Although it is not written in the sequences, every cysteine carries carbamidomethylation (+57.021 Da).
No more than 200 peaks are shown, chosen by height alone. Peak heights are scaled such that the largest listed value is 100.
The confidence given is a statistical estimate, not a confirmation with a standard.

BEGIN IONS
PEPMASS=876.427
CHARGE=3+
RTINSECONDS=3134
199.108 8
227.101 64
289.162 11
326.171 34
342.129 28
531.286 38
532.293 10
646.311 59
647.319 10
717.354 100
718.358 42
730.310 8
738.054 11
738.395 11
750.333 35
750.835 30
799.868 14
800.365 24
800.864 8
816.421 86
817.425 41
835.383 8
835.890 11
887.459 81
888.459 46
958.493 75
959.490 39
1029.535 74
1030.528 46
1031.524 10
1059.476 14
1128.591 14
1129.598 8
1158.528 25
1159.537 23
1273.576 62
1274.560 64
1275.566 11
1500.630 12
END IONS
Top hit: TTFDQHLSEVDPEVAAAVADELNR
Certainty: secure, 99%
Alternative assignments: none
Modifications: none; Calculated monoisotopic mass: 2626.2511 Da; Intensity explained: 87%; Protein match: Serine hydroxymethyltransferase (glyA, A0A9R0U773); Organism: Amycolatopsis mediterranei; Neutral mass: 2626.259 Da; Residues the ladder does not order: T1-H6, L7-E9, P12-E13, E21-L22, N23-R24
Fragment matches:
mz,ion
199.108,int PE-CO
227.101,int PE
289.162,y2
326.171,int PEV
342.129,int DPE
531.286,y4
532.293,y4 13C
646.311,y5
647.319,y5 13C
717.354,y6
718.358,y6 13C
730.310,b6
750.333,b13^2
750.835,b13^2 13C
799.868,b14^2
800.365,b14^2 13C
800.864,b14^2 13C2
816.421,y7
817.425,y7 13C
835.383,b15^2
835.890,b15^2 13C
887.459,y8
888.459,y8 13C
958.493,y9
959.490,y9 13C
1029.535,y10
1059.476,b9
1128.591,y11
1129.598,y11 13C
1158.528,b10
1159.537,b10 13C
1273.576,b11

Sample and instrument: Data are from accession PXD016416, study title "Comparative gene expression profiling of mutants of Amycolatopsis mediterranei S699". Sampled organism(s): Amycolatopsis mediterranei S699. Sample details: material: cells. The digest was prepared with trypsin. The data come from Q Exactive.